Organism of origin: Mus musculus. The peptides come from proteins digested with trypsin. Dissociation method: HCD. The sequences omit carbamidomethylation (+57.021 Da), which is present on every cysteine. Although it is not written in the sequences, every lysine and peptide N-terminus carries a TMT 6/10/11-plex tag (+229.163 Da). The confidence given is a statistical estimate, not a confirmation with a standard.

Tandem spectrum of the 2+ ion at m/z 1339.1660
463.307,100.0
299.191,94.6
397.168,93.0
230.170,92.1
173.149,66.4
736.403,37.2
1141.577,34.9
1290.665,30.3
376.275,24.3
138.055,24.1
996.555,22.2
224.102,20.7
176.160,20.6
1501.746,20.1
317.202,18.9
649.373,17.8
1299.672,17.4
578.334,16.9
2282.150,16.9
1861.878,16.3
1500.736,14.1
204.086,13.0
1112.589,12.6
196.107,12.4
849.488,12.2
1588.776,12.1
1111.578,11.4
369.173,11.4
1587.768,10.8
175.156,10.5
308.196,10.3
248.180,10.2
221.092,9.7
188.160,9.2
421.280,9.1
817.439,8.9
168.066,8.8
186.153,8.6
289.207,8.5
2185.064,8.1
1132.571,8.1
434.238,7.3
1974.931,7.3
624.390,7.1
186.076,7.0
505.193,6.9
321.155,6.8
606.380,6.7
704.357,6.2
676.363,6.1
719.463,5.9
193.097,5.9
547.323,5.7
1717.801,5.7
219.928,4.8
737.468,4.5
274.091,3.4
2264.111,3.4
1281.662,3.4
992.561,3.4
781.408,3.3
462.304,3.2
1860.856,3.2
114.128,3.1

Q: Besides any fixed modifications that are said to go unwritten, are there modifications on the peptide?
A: Yes, it carries phosphorylation on S1.

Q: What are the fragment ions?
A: 376.275: y1 +K, 463.307: y2 +S, 578.334: y3 +D, 649.373: y4 +A, 736.403: y5 +S, 849.488: y6 +L, 996.555: y7 +F, 1111.578: y8 +D, 1500.736: y11 +PYE, 1587.768: y12 +S, 1860.856: y15 +GSE, 397.168: b1 +S(ph), 704.357: b4 +PPL, 817.439: b5 +L, 2264.111: y19-NH3, 1132.571: y19-NH3(2+), 606.380: b4-H3PO4, 719.463: b5-H3PO4, 992.561: b8-H3PO4, 369.173: a1, 676.363: a4, 308.196: int(PPL), 421.280: int(PPLL), 505.193: int(PYED), 230.170: tag ion, 1112.589: y8 isotope, 1501.746: y11 isotope, 1588.776: y12 isotope

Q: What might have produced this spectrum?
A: S(ph)PPLLGSESPYEDFLSADSK
P(correct): 99%
Alternatives: none

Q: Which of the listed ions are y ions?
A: y1, y2, y3, y4, y5, y6, y7, y8, y11, y12 and y15.

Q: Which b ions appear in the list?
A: b1, b4 and b5.

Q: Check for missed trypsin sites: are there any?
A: Count: 0.

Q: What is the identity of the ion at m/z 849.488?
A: The peak at m/z 849.488 belongs to y6, i.e. the last 6 residues (LSADSK), charge 1+.